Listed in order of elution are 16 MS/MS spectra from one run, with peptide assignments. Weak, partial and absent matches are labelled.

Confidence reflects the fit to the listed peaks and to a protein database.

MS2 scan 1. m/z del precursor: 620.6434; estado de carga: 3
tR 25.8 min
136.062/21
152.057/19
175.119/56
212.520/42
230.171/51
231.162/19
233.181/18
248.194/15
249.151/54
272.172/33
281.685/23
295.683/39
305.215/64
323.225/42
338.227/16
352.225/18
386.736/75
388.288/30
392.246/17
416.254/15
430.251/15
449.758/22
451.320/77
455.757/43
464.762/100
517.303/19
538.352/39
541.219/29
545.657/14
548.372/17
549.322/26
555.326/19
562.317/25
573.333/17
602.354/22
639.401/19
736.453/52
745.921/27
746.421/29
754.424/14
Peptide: (tmtpro)-REIS(ph)SS(ph)PTSK(tmtpro)
Confidence in the match: 0.90
Lower-ranked matches: nothing close
PTMs: a TMTpro tag on the N-terminus, phosphorylation on S4, phosphorylation on S6 and a TMTpro tag on K10; Theoretical neutral mass: 1858.9088 Da; Precursor error: -0.2 ppm; Bonds covered: 7 of 9; Protein's organism: Mus musculus; Observed mass: 1858.908 Da
Matched peaks: 231.162 b1 2+ | 295.683 b2 2+ | 305.215 tag ion | 352.225 b3 2+ | 386.736 b4-H3PO4 2+ | 430.251 b5-H3PO4 2+ | 451.320 y1 | 538.352 y2 | 573.333 b2-NH3 | 639.401 y3 | 736.453 y4

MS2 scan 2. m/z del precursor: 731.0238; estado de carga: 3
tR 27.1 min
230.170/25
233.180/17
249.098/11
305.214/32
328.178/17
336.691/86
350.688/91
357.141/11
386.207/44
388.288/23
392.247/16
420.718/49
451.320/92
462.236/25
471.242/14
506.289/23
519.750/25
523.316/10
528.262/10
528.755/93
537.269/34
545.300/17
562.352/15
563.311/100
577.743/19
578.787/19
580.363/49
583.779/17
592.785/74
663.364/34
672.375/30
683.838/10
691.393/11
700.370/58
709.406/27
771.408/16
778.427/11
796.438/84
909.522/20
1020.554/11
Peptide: (tmtpro)-SNGHTS(ph)ADQLSEEK(tmtpro)
Confidence in the match: 0.75
Lower-ranked matches: (tmtpro)-SNGHT(ph)SADQLSEEK(tmtpro) [0.20]
Localization is not certain.
Protein's organism: Mus musculus; Observed mass: 2190.050 Da
Matched peaks, taking the likeliest candidate: 305.214 tag ion | 350.688 b4 2+ | 392.247 b1 | 451.320 y1 | 471.242 b7-H3PO4 2+ | 506.289 b2 | 528.755 b8-H3PO4 2+ | 545.300 b3-H2O | 562.352 y2-H2O | 563.311 b3 | 577.743 b8 2+ | 580.363 y2 | 592.785 b9-H3PO4 2+ | 672.375 a4 | 691.393 y3-H2O | 700.370 b4 | 709.406 y3 | 778.427 y4-H2O | 796.438 y4 | 909.522 y5 | 1020.554 y6-NH3

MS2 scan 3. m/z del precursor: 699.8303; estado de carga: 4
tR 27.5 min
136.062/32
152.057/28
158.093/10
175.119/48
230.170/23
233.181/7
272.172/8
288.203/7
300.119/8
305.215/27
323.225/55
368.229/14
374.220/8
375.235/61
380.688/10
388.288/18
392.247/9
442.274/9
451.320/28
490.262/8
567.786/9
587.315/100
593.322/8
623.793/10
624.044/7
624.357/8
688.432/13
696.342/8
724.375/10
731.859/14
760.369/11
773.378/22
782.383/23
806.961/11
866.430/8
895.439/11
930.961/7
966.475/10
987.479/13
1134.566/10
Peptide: (tmtpro)-SS(ph)DSLESRDEATPAAGNHPDSLR
Confidence in the match: 0.65
Lower-ranked matches: (tmtpro)-SSDS(ph)LESRDEATPAAGNHPDSLR [0.15]; (tmtpro)-SSDSLESRDEAT(ph)PAAGNHPDSLR [0.05]; another sequence or form [0.15]
Localization is not certain.
Protein's organism: Mus musculus; Observed mass: 2795.292 Da
Matched peaks, taking the likeliest candidate: 158.093 y1-NH3 | 175.119 y1 | 288.203 y2 | 300.119 internal-PDS | 305.215 tag ion | 375.235 y3 | 392.247 b1 | 490.262 y4 | 567.786 y11 2+ | 587.315 y5 | 724.375 y6 | 895.439 y8 | 966.475 y9 | 1134.566 y11

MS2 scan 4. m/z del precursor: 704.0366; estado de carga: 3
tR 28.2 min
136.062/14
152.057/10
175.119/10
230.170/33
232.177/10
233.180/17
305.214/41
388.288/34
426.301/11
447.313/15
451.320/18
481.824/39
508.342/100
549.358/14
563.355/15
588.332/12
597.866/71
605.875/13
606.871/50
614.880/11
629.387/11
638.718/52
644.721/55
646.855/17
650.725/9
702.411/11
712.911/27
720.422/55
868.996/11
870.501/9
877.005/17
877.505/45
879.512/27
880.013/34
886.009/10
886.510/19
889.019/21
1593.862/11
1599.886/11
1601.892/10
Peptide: (tmtpro)-K(tmtpro)RS(ph)YS(ph)PDGK(tmtpro)
Confidence in the match: 0.99
Lower-ranked matches: nothing close
PTMs: a TMTpro tag on the N-terminus, a TMTpro tag on K1, phosphorylation on S3, phosphorylation on S5 and a TMTpro tag on K9; Theoretical neutral mass: 2109.0843 Da; Precursor error: +1.8 ppm; Bonds covered: 4 of 8; Observed mass: 2109.088 Da
Matched peaks: 305.214 tag ion | 447.313 b2 2+ | 451.320 y1 | 481.824 b3-H3PO4 2+ | 508.342 y2 | 563.355 b4-H3PO4 2+ | 646.855 b5-H3PO4 2+ | 702.411 y4-H2O | 720.422 y4

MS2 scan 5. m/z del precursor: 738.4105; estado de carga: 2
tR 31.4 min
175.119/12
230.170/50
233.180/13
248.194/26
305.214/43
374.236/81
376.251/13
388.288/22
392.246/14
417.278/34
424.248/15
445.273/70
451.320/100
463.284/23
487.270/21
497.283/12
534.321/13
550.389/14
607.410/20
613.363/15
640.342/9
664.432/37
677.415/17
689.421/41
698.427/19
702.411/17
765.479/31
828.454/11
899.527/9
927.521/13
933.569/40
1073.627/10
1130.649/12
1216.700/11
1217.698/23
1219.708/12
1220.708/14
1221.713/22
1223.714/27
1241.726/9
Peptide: (tmtpro)-S(ph)APATGGVK(tmtpro)
Confidence in the match: 0.99
Lower-ranked matches: nothing close
PTMs: a TMTpro tag on the N-terminus, phosphorylation on S1 and a TMTpro tag on K9; Theoretical neutral mass: 1474.8042 Da; Precursor error: +1.5 ppm; Bonds covered: 6 of 8; Observed mass: 1474.806 Da
Matched peaks: 305.214 tag ion | 374.236 y5-H2O 2+ | 445.273 b2-H3PO4 | 451.320 y1 | 550.389 y2 | 607.410 y3 | 613.363 b4-H3PO4 | 664.432 y4 | 689.421 precursor-H3PO4 2+ | 765.479 y5 | 828.454 b7-H3PO4 | 927.521 b8-H3PO4 | 933.569 y7

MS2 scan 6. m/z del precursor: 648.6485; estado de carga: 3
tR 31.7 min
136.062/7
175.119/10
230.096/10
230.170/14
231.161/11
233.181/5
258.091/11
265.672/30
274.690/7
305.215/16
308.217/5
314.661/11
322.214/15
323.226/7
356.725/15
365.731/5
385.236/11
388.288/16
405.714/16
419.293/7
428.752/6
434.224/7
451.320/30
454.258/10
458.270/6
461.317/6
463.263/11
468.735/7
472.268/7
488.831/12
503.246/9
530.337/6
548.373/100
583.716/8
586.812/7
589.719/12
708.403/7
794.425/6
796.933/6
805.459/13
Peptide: (tmtpro)-RS(ph)LS(ph)GSSPC(cam)PK(tmtpro)
Confidence in the match: 0.85
Lower-ranked matches: (tmtpro)-RS(ph)LSGSS(ph)PC(cam)PK(tmtpro) [0.10]
Localization is not certain.
PTMs: a TMTpro tag on the N-terminus, phosphorylation on S2, phosphorylation on S4, carbamidomethylation on C9 and a TMTpro tag on K11; Theoretical neutral mass: 1942.9234 Da; Precursor error: +0.1 ppm; Bonds covered: 6 of 10; Protein's organism: Mus musculus; Observed mass: 1942.924 Da
Matched peaks, taking the likeliest candidate: 230.096 internal-PC(cam)-CO | 231.161 b1 2+ | 258.091 internal-PC(cam) | 265.672 b2-H3PO4 2+ | 274.690 y2 2+ | 305.215 tag ion | 314.661 b2 2+ | 322.214 b3-H3PO4 2+ | 405.714 b4-H3PO4 2+ | 434.224 b5-H3PO4 2+ | 451.320 y1 | 461.317 b1 | 530.337 b2-H3PO4 | 548.373 y2 | 708.403 y3 | 805.459 y4

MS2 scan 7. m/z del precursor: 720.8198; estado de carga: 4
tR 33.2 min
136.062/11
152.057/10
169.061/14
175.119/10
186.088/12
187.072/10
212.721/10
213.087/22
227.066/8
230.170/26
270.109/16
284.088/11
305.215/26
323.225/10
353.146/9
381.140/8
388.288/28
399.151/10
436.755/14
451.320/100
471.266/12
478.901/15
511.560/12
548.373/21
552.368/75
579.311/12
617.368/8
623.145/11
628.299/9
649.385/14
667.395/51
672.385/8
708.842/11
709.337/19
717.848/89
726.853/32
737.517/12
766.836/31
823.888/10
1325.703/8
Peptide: (tmtpro)-RAS(ph)RDS(ph)FC(cam)ADPDGEGQDTK(tmtpro)
Confidence in the match: 0.90
Lower-ranked matches: nothing close
PTMs: a TMTpro tag on the N-terminus, phosphorylation on S3, phosphorylation on S6, carbamidomethylation on C8 and a TMTpro tag on K19; Theoretical neutral mass: 2879.2444 Da; Precursor error: +2.0 ppm; Bonds covered: 3 of 18; Protein's organism: Mus musculus; Observed mass: 2879.250 Da
Matched peaks: 270.109 internal-PDG | 305.215 tag ion | 399.151 internal-ADPD | 436.755 b5-H3PO4 2+ | 451.320 y1 | 552.368 y2 | 649.385 y3-H2O | 667.395 y3 | 766.836 b10-H3PO4 2+

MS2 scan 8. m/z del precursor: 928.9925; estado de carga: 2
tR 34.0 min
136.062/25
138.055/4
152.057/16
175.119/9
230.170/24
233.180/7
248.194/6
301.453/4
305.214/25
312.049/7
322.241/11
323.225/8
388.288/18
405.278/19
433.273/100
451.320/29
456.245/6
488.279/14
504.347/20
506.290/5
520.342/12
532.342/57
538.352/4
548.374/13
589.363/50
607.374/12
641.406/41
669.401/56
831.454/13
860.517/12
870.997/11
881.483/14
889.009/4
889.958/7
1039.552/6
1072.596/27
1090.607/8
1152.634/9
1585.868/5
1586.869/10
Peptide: (tmtpro)-QVHPDTGIS(ph)SK(tmtpro)
Confidence in the match: 0.75
Lower-ranked matches: (tmtpro)-QVHPDTGISS(ph)K(tmtpro) [0.25]
Localization is not certain.
Observed mass: 1855.970 Da
Matched peaks, taking the likeliest candidate: 305.214 tag ion | 405.278 a1 | 433.273 b1 | 451.320 y1 | 504.347 a2 | 520.342 y2-H2O | 532.342 b2 | 538.352 y2 | 607.374 y3-H3PO4 | 641.406 a3 | 669.401 b3 | 881.483 b5 | 1039.552 b7 | 1090.607 y8-H3PO4 | 1152.634 b8

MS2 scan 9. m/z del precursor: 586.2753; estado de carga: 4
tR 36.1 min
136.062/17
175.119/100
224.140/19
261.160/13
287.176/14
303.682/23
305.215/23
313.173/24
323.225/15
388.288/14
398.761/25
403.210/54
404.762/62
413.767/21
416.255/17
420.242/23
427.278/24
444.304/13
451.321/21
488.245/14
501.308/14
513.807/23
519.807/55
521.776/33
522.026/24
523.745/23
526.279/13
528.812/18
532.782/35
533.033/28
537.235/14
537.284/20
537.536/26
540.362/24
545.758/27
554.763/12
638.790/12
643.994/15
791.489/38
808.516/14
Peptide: (tmtpro)-DRGGDTS(ph)DTESS(ph)IIIRR
Confidence in the match: 0.30
Lower-ranked matches: (tmtpro)-DRGGDTS(ph)DTES(ph)SIIIRR [0.25]; (tmtpro)-DRGGDT(ph)SDTESS(ph)IIIRR [0.15]; (tmtpro)-DRGGDT(ph)SDTES(ph)SIIIRR [0.10]; another sequence or form [0.20]
Localization is not certain.
Protein's organism: Mus musculus; Observed mass: 2341.072 Da
Matched peaks, taking the likeliest candidate: 175.119 y1 | 305.215 tag ion | 403.210 b5 2+ | 413.767 y7-H3PO4 2+ | 420.242 b1 | 427.278 y3-NH3 | 444.304 y3 | 488.245 b7-H3PO4 2+ | 528.812 y9-H3PO4 2+ | 537.235 b7 2+ | 540.362 y4-NH3 | 545.758 b8-H3PO4 2+

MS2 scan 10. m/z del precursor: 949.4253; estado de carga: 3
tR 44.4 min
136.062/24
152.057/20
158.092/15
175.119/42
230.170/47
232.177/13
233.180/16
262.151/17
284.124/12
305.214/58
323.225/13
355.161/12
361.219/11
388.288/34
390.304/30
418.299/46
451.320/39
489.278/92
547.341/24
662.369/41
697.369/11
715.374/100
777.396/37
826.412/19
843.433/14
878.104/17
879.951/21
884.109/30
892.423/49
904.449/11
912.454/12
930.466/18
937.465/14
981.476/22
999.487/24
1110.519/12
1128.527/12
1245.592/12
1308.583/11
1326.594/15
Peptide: (tmtpro)-LEDDDK(tmtpro)S(ph)EES(ph)SQPEGAVSR
Confidence in the match: 0.80
Lower-ranked matches: (tmtpro)-LEDDDK(tmtpro)S(ph)EESS(ph)QPEGAVSR [0.15]
Localization is not certain.
Protein's organism: Mus musculus; Observed mass: 2845.254 Da
Matched peaks, taking the likeliest candidate: 158.092 y1-NH3 | 175.119 y1 | 262.151 y2 | 284.124 internal-PEG | 305.214 tag ion | 355.161 internal-QPE | 361.219 y3 | 390.304 a1 | 418.299 b1 | 489.278 y5 | 547.341 b2 | 662.369 b3 | 697.369 y7-H2O | 715.374 y7 | 777.396 b4 | 826.412 y8-NH3 | 843.433 y8 | 892.423 b5 | 912.454 y9-H2O | 930.466 y9 | 999.487 y10-H3PO4 | 1128.527 y11-H3PO4

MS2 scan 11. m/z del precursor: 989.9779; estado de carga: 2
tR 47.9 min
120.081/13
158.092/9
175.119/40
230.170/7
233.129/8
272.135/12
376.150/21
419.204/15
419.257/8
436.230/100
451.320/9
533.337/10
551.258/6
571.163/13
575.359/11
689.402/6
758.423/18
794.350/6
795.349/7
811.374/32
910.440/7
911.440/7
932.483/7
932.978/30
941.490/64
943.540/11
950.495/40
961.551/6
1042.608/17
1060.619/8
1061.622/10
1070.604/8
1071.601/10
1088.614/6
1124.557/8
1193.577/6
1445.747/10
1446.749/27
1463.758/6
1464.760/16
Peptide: (tmtpro)-NRNS(ph)NVVPYDFNR
Confidence in the match: 0.99
Lower-ranked matches: nothing close
PTMs: a TMTpro tag on the N-terminus and phosphorylation on S4; Theoretical neutral mass: 1977.9383 Da; Precursor error: +1.5 ppm; Bonds covered: 8 of 12; Observed mass: 1977.941 Da
Matched peaks: 120.081 F immonium | 158.092 y1-NH3 | 175.119 y1 | 272.135 y2-NH3 | 376.150 internal-PYD | 419.204 y3-NH3 | 419.257 b1 | 436.230 y3 | 551.258 y4 | 575.359 b2 | 689.402 b3 | 758.423 b4-H3PO4 | 794.350 y6-NH3 | 811.374 y6 | 910.440 y7 | 911.440 y7 M+1 | 1070.604 b7-H3PO4 | 1071.601 b7-H3PO4 M+1 | 1445.747 b10-H3PO4

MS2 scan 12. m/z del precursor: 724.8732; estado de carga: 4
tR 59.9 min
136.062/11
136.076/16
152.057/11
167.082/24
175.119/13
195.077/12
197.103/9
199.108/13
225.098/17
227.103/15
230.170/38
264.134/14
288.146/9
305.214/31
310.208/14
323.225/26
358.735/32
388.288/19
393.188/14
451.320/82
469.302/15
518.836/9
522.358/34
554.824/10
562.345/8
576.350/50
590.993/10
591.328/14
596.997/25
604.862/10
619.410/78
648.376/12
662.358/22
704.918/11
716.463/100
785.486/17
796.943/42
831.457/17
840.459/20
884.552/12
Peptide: (tmtpro)-K(tmtpro)AEVDGSLS(ph)DSHVS(ph)PPAK(tmtpro)
Confidence in the match: 0.95
Lower-ranked matches: nothing close
PTMs: a TMTpro tag on the N-terminus, a TMTpro tag on K1, phosphorylation on S9, phosphorylation on S14 and a TMTpro tag on K18; Theoretical neutral mass: 2895.4602 Da; Precursor error: +1.2 ppm; Bonds covered: 10 of 17; Protein's organism: Mus musculus; Observed mass: 2895.464 Da
Matched peaks: 197.103 internal-SH-CO | 225.098 internal-SH | 305.214 tag ion | 310.208 y3 2+ | 358.735 y4 2+ | 451.320 y1 | 469.302 b3 2+ | 518.836 b4 2+ | 522.358 y2 | 554.824 y8-H3PO4 2+ | 576.350 b5 2+ | 604.862 b6 2+ | 619.410 y3 | 648.376 b7 2+ | 704.918 b8 2+ | 716.463 y4 | 785.486 y5-H3PO4 | 796.943 b10-H3PO4 2+ | 840.459 b11-H3PO4 2+ | 884.552 y6-H3PO4

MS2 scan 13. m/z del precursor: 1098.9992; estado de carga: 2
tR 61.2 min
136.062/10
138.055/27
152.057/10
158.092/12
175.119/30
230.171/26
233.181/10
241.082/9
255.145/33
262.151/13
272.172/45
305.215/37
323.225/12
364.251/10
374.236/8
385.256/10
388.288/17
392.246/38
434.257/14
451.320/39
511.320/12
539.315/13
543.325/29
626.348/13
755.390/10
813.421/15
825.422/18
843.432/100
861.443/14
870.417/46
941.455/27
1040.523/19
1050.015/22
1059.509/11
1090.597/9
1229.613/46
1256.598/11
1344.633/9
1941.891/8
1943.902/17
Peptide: (tmtpro)-SFSEDAVTDSSGS(ph)GTLPR
Confidence in the match: 0.40
Lower-ranked matches: (tmtpro)-SFSEDAVTDSS(ph)GSGTLPR [0.35]; (tmtpro)-SFSEDAVTDS(ph)SGSGTLPR [0.20]
Localization is not certain.
Protein's organism: Mus musculus; Observed mass: 2195.984 Da
Matched peaks, taking the likeliest candidate: 158.092 y1-NH3 | 175.119 y1 | 255.145 y2-NH3 | 272.172 y2 | 305.215 tag ion | 364.251 a1 | 385.256 y3 | 392.246 b1 | 511.320 a2 | 539.315 b2 | 543.325 y5 | 626.348 b3 | 755.390 b4 | 843.432 y9-H3PO4 | 870.417 b5 | 941.455 b6 | 1040.523 b7 | 1050.015 precursor-H3PO4 2+ | 1059.509 y11-H3PO4 | 1229.613 y13-H3PO4 | 1256.598 b9 | 1344.633 y14-H3PO4

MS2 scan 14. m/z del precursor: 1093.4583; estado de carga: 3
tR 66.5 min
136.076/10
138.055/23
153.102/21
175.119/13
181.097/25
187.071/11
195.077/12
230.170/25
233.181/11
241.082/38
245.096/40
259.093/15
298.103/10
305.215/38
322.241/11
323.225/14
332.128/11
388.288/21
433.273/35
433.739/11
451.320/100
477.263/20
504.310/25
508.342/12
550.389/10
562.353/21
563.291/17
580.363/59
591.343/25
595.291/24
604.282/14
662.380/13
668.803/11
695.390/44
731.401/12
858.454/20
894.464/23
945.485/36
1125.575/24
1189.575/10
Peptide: (tmtpro)-QASAS(ph)YDS(ph)EEEEEGLPM(ox)SYDEK(tmtpro)
Confidence in the match: 0.85
Lower-ranked matches: (tmtpro)-QASAS(ph)Y(ph)DSEEEEEGLPM(ox)SYDEK(tmtpro) [0.05]; (tmtpro)-QASASY(ph)DS(ph)EEEEEGLPM(ox)SYDEK(tmtpro) [0.05]
Localization is not certain.
PTMs: a TMTpro tag on the N-terminus, phosphorylation on S5, phosphorylation on S8, oxidation on M17 and a TMTpro tag on K22; Theoretical neutral mass: 3277.3432 Da; Precursor error: +3.0 ppm; Bonds covered: 10 of 21; Protein's organism: Mus musculus; Observed mass: 3277.353 Da
Matched peaks, taking the likeliest candidate: 136.076 Y immonium | 187.071 internal-EG | 241.082 internal-EE-H2O | 245.096 internal-PM(ox) | 259.093 internal-EE | 305.215 tag ion | 332.128 internal-PM(ox)S | 433.273 b1 | 451.320 y1 | 504.310 b2 | 562.353 y2-H2O | 563.291 y7-CH4SO 2+ | 580.363 y2 | 591.343 b3 | 595.291 y7 2+ | 662.380 b4 | 695.390 y3 | 731.401 b5-H3PO4 | 858.454 y4 | 894.464 b6-H3PO4 | 945.485 y5 | 1125.575 y7-CH4SO | 1189.575 y7

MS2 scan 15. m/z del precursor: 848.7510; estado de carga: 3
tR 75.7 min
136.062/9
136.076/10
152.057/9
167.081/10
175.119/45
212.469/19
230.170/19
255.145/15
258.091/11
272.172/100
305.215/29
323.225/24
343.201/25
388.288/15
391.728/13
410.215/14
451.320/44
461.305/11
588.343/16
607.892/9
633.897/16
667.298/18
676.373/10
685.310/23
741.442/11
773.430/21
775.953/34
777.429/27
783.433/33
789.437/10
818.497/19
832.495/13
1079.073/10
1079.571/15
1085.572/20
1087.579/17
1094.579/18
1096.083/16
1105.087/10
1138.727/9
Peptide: (tmtpro)-GSRPPLILQSQS(ph)LPC(cam)SS(ph)PR
Confidence in the match: 0.75
Lower-ranked matches: (tmtpro)-GSRPPLILQSQS(ph)LPC(cam)S(ph)SPR [0.05]; another sequence or form [0.20]
Localization is not certain.
Protein's organism: Mus musculus; Observed mass: 2543.231 Da
Matched peaks, taking the likeliest candidate: 175.119 y1 | 255.145 y2-NH3 | 258.091 internal-PC(cam) | 272.172 y2 | 305.215 tag ion | 343.201 b4-NH3 2+ | 391.728 b5-NH3 2+ | 588.343 b3-NH3 | 633.897 b9 2+ | 685.310 y6-H3PO4 | 741.442 b11 2+ | 775.953 b12-H3PO4 2+ | 832.495 b13-H3PO4 2+ | 1138.727 b8

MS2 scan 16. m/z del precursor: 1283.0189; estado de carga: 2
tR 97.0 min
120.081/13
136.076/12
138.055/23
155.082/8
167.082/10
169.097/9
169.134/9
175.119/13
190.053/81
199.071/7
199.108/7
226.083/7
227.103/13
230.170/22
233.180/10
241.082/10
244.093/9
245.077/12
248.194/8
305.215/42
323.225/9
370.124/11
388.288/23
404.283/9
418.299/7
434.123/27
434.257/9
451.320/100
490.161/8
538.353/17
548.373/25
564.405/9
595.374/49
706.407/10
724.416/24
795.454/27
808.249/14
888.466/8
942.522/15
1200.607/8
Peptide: (ac)-M(ox)EDMNEYS(ph)NIEEFAEGSK(tmtpro)
Confidence in the match: 0.85
Lower-ranked matches: (ac)-M(ox)EDMNEY(ph)SNIEEFAEGSK(tmtpro) [0.15]
Localization is not certain.
PTMs: acetylation on the N-terminus, oxidation on M1, phosphorylation on S8 and a TMTpro tag on K18; Theoretical neutral mass: 2564.0297 Da; Precursor error: -2.5 ppm; Bonds covered: 10 of 17; Protein's organism: Mus musculus; Observed mass: 2564.023 Da
Matched peaks, taking the likeliest candidate: 120.081 F immonium | 136.076 Y immonium | 190.053 b1 | 226.083 internal-NE-H2O | 244.093 internal-NE | 245.077 internal-ED | 305.215 tag ion | 370.124 b3-CH4SO | 434.123 b3 | 451.320 y1 | 490.161 internal-EDMN | 538.353 y2 | 595.374 y3 | 706.407 y4-H2O | 724.416 y4 | 795.454 y5 | 808.249 b6 | 942.522 y6 | 1200.607 y8

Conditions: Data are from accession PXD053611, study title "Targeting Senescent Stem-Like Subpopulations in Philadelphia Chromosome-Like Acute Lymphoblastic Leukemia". The sample material stems from Mus musculus. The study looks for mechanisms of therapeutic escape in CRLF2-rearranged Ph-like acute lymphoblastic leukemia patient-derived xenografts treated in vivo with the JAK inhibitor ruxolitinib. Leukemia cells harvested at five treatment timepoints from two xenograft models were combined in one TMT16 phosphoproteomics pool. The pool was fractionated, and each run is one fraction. The sample: run type: fraction series; material: leukemia cells from xenograft; health: CRLF2-rearranged Ph-like B-cell acute lymphoblastic leukemia; treatment: ruxolitinib in vivo; extract: TiO2 phosphopeptide enrichment; mixed channels: ruxolitinib 0, 3, 7, 28, 56 days in two xenograft models; fraction: 6. Digest: trypsin. Fragment spectra were generated by HCD and measured on Q Exactive HF.